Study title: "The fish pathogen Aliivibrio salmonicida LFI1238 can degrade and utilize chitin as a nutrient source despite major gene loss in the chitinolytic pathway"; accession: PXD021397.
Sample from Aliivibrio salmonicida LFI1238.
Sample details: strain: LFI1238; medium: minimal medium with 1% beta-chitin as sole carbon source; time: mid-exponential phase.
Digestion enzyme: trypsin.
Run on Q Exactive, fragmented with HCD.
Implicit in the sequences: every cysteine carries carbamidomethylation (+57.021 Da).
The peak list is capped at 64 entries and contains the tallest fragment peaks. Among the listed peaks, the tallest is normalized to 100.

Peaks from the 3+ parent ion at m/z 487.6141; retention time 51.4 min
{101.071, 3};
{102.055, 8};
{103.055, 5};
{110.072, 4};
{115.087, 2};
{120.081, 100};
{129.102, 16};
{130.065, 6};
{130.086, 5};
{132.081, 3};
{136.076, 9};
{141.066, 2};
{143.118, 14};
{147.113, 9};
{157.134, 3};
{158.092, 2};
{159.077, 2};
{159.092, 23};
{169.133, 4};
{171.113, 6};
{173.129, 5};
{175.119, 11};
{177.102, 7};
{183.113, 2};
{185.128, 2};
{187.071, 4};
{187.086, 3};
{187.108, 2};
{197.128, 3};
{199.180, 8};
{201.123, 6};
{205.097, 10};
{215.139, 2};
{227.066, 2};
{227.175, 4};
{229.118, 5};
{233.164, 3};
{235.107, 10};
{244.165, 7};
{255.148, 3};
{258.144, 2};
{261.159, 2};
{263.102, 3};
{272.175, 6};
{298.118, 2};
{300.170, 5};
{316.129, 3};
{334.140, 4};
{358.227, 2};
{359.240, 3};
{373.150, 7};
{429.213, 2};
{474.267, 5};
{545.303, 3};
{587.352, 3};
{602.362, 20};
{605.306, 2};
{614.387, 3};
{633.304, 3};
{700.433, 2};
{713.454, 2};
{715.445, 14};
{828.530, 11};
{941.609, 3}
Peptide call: FGEWLLIDALRK
Estimated probability: 99%
Molecular formula: C70H109N17O17
Precursor error: +1.2 ppm
Explained intensity: 68%
Source protein: N-acetyltransferase domain-containing protein (VSAL_I1639, B6EME0)
Precursor neutral mass: 1459.820 Da
Order not shown by the fragments: F1-G2, D8-R11
Interpreted peaks: imm. F (120.081), imm. W (159.092), y5 (602.362), y1-H2O (129.102), y6 (715.445), y7 (828.530), b2 (205.097), y1 (147.113), imm. E (102.055), internal-LL-CO (199.180), internal-GEW (373.150), a2 (177.102), internal-ID-CO (201.123), internal-WL-CO (272.175), y1-NH3 (130.086), internal-WL (300.170), internal-ID (229.118), internal-GE (187.071), b3 (334.140), internal-LL (227.175), y8 (941.609), b2-H2O (187.086), b3-H2O (316.129), b5 (633.304), internal-AL-CO (157.134), internal-GE-CO (159.077), y6^2+ (358.227), a5 (605.306), internal-EWL (429.213), internal-AL (185.128)